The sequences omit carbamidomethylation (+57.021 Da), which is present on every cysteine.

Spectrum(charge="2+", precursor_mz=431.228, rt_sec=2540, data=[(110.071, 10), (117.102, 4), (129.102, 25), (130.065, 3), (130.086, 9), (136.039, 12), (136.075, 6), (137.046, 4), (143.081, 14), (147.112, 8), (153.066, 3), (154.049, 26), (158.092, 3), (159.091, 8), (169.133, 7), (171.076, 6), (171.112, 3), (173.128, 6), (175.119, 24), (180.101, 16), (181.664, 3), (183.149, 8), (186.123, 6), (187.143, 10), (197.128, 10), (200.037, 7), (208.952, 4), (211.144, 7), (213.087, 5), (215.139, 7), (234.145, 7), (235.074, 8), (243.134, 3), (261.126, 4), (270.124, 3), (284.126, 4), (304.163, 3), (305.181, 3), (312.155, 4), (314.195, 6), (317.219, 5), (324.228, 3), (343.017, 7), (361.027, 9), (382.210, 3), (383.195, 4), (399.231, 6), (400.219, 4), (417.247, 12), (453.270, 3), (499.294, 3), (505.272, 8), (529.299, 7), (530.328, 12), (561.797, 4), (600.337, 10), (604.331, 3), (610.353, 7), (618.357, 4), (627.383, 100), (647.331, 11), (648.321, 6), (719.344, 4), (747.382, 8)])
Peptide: SM[Oxidation]PLLER
Probability correct: 99%
Mods: oxidation on M2; Molecular formula: C36H64N10O12S; Theoretical neutral mass: 860.4426 Da; From protein: Polyphosphate kinase (ppk, P9WHV9); Stretches of unproven order: S1-M2
Peak assignments:
* 175.119 = y1
* 304.163 = y2
* 417.247 = y3
* 530.328 = y4
* 627.383 = y5
* 314.195 = y5++
* 235.074 = b2
* 158.092 = y1-NH3
* 399.231 = y3-H2O
* 400.219 = y3-NH3
* 610.353 = y5-NH3
* 171.076 = b2-CH4SO
* 324.228 = PLL internal
* 453.270 = PLLE internal

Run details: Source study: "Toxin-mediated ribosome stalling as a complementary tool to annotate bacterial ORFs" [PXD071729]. The sample was prepared from Mycobacterium tuberculosis H37Rv. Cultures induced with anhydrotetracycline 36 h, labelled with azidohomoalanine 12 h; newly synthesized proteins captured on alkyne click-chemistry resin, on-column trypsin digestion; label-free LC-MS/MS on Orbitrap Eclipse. Protease: trypsin. Measured on Orbitrap Eclipse.